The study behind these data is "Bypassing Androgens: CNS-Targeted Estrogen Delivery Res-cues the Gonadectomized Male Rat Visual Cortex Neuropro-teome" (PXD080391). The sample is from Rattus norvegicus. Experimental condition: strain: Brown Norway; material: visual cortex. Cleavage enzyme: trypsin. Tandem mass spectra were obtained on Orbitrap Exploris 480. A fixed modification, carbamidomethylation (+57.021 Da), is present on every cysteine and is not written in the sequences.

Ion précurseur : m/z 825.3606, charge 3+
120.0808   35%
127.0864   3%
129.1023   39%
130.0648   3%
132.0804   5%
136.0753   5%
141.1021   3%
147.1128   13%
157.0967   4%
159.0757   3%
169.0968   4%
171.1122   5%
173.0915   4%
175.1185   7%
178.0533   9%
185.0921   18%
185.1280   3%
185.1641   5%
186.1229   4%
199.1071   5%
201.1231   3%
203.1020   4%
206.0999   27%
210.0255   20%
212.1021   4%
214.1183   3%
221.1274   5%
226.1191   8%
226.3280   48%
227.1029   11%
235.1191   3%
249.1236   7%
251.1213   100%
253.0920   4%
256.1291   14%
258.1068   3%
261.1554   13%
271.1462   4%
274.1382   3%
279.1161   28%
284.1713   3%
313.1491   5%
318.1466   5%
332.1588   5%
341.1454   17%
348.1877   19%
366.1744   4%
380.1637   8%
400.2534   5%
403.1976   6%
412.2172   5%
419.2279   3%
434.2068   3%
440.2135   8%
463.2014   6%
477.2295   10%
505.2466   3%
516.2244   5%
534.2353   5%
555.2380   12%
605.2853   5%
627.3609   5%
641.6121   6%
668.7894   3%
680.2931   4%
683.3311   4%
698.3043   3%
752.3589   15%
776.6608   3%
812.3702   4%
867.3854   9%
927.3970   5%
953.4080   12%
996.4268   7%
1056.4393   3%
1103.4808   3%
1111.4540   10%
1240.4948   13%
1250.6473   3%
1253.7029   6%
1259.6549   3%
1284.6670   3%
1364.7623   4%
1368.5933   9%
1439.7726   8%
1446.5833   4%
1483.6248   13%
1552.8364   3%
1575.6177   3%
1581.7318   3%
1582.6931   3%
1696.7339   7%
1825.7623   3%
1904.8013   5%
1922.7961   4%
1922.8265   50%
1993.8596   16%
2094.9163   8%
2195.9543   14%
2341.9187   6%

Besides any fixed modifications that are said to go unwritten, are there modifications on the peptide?
No.

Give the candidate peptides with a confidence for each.
1) MFTTAPENVDKEDEDFQESNK, 99%

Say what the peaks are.
120.0808 is imm. F | 129.1023 is y(1)-H2O | 141.1021 is internal AP-CO | 147.1128 is y(1) | 169.0968 is internal AP | 173.0915 is internal TA | 185.0921 is internal TT-H2O | 186.1229 is internal NV-CO | 199.1071 is internal PE-CO | 203.1020 is internal TT | 214.1183 is internal NV | 221.1274 is internal FT-CO | 227.1029 is internal PE | 249.1236 is internal FT | 251.1213 is a(2) | 256.1291 is internal TTA-H2O | 258.1068 is internal QE | 261.1554 is y(2) | 274.1382 is internal TTA | 279.1161 is b(2) | 341.1454 is internal PEN | 348.1877 is y(3) | 380.1637 is b(3) | 440.2135 is internal PENV | 463.2014 is b(4)-H2O | 477.2295 is y(4) | 534.2353 is b(5)-H2O | 555.2380 is internal PENVD | 605.2853 is y(5) | 683.3311 is internal PENVDK | 752.3589 is y(6) | 867.3854 is y(7) | 953.4080 is y(16)-NH3²⁺ | 996.4268 is y(8) | 1111.4540 is y(9) | 1240.4948 is y(10) | 1368.5933 is y(11) | 1483.6248 is y(12) | 1582.6931 is y(13) | 1696.7339 is y(14) | 1825.7623 is y(15) | 1904.8013 is y(16)-H2O | 1922.8265 is y(16) | 1993.8596 is y(17) | 2094.9163 is y(18) | 2195.9543 is y(19)

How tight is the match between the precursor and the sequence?
The error is +0.3 ppm, given a calculated m/z of 825.3603.

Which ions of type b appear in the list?
b2 and b3.